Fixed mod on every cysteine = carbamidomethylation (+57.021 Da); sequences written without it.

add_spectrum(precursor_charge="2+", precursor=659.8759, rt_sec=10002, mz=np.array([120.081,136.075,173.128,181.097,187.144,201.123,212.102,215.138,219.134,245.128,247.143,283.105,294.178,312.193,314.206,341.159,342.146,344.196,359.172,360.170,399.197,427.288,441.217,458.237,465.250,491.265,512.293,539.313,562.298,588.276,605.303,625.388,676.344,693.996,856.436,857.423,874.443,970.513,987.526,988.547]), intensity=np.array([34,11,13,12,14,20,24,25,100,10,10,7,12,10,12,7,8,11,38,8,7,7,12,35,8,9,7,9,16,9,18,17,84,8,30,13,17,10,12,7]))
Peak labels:
219.134	y(2) +TV
212.102	b(2) +NP
359.172	b(3) +F
458.237	b(4) +V
605.303	b(5) +F
676.344	b(6) +A
874.443	b(8) +PT
987.526	b(9) +L
201.123	y(2)-H2O
314.206	y(3)-H2O
427.288	y(4)-H2O
625.388	y(6)-H2O
341.159	b(3)-H2O
342.146	b(3)-NH3
441.217	b(4)-NH3
588.276	b(5)-NH3
856.436	b(8)-H2O
857.423	b(8)-NH3
187.144	TL-CO internal
215.138	TL internal
245.128	PF internal
247.143	FV internal
294.178	PTL-H2O internal
312.193	PTL internal
344.196	PFV internal
465.250	FVFA internal
491.265	PFVF internal
562.298	PFVFA internal
120.081	F immonium
Proposed sequence: NPFVFAPTLLTV
Confidence: secure, 99%
Modifications: none; Elemental formula: C65H99N13O16; Precursor mass error: +3.0 ppm; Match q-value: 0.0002; Protein's organism: Homo sapiens; Termini: one end was not made by the enzyme

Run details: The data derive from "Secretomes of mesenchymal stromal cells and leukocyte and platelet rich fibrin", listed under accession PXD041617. The sample originates from Homo sapiens. Recorded for this sample: material: L-PRF conditioned medium; extract: conditioned medium, 3 kDa ultrafiltration. Proteolysis was carried out with trypsin. Instrument = LTQ Orbitrap Elite; fragmentation = HCD.